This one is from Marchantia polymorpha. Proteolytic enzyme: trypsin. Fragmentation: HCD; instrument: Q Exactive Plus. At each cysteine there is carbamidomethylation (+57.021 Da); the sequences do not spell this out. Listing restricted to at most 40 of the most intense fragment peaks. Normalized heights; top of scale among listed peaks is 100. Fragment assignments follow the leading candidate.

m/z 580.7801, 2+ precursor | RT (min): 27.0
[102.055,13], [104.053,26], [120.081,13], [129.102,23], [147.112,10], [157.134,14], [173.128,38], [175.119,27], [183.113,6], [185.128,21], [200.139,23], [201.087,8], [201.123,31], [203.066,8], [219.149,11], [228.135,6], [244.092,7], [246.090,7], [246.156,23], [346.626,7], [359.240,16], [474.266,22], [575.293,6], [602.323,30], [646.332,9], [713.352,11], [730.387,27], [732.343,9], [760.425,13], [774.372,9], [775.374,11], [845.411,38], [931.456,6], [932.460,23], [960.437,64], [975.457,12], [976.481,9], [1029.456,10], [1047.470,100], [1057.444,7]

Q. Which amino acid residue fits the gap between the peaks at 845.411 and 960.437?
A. The residue matching the gap of 115.026 is aspartate (D), residue mass 115.027.

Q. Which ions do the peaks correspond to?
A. 1047.470 (y9); 960.437 (y8); 845.411 (y7); 173.128 (a2); 201.123 (b2); 602.323 (y5); 175.119 (y1); 730.387 (y6); 246.156 (y2); 474.266 (y4); 185.128 (int IA); 359.240 (y3); 157.134 (int IA-28); 713.352 (y6-17); 1029.456 (y9-18); 203.066 (int SD); 244.092 (int DQ); 183.113 (b2-18)

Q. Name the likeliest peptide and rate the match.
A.
1) ISDDQQDIAR (confident)

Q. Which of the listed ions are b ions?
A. b2.

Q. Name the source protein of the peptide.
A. Ribulose bisphosphate carboxylase/oxygenase activase, chloroplastic (AXG93_3242s1460, A0A176WIP6), residues 78 to 87 (shared; other genes: 1).

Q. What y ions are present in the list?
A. y1, y2, y3, y4, y5, y6, y7, y8 and y9.

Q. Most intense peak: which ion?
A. That's y9 at m/z 1047.470, in other words the last 9 residues (SDDQQDIAR), charge 1+.